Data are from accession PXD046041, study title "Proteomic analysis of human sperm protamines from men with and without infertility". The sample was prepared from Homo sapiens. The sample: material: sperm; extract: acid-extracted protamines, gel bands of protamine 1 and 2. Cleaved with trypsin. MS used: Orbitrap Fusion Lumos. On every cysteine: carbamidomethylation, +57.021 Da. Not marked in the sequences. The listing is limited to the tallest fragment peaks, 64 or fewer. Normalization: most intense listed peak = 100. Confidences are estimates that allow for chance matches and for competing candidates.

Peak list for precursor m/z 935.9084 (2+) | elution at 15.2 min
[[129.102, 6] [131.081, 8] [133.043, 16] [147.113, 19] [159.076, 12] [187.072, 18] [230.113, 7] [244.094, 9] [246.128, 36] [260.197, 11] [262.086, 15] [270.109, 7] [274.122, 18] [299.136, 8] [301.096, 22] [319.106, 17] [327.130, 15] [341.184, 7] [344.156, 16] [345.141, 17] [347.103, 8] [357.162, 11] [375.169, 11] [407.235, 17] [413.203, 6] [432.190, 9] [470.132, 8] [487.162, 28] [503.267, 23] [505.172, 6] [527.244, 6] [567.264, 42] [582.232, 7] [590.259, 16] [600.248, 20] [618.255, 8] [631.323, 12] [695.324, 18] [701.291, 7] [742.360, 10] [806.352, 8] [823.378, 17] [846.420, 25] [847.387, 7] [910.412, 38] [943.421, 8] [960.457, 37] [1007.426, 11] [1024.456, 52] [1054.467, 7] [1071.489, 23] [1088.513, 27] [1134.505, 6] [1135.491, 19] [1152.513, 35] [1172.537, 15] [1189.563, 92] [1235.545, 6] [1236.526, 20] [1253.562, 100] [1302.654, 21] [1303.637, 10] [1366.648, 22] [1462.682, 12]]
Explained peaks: 129.102 is y1-H2O; 133.043 is immonium C(cam); 147.113 is y1; 159.076 is a2; 187.072 is b2; 230.113 is int(TQ); 244.094 is b3; 246.128 is int(CI-CO); 260.197 is y2; 262.086 is int(TC); 274.122 is int(CI); 301.096 is int(GTC-H2O); 319.106 is int(GTC); 327.130 is b4-H2O; 344.156 is int(TQN); 345.141 is b4; 357.162 is int(TCI-H2O); 375.169 is int(TCI); 407.235 is y3; 432.190 is int(GTCI); 487.162 is b5-H2O; 503.267 is y4-CH4SO; 505.172 is b5; 567.264 is y4; 590.259 is a6; 600.248 is b6-H2O; 618.255 is b6; 631.323 is y5-CH4SO; 695.324 is y5; 701.291 is b7-H2O; 806.352 is y6-NH3; 823.378 is y6; 846.420 is y7-CH4SO; 910.412 is y7; 960.457 is y8-CH4SO; 1007.426 is y8-NH3; 1024.456 is y8; 1088.513 is y9-CH4SO; 1134.505 is y9-H2O; 1135.491 is y9-NH3; 1152.513 is y9; 1189.563 is y10-CH4SO; 1235.545 is y10-H2O; 1236.526 is y10-NH3; 1253.562 is y10; 1302.654 is y11-CH4SO; 1366.648 is y11; 1462.682 is y12-CH4SO
Proposed peptides:
#1 GEGTCITQNSQQCM(ox)LK [99%]
Modified residues: oxidation on M14 | Chemical formula: C72H123N23O29S3 | Monoisotopic mass: 1869.8019 Da | Explained intensity: 88% | Bond coverage: 14 of 15 | Source protein: Acrosomal protein SP-10 (ACRV1, P26436) | Protein's organism: Homo sapiens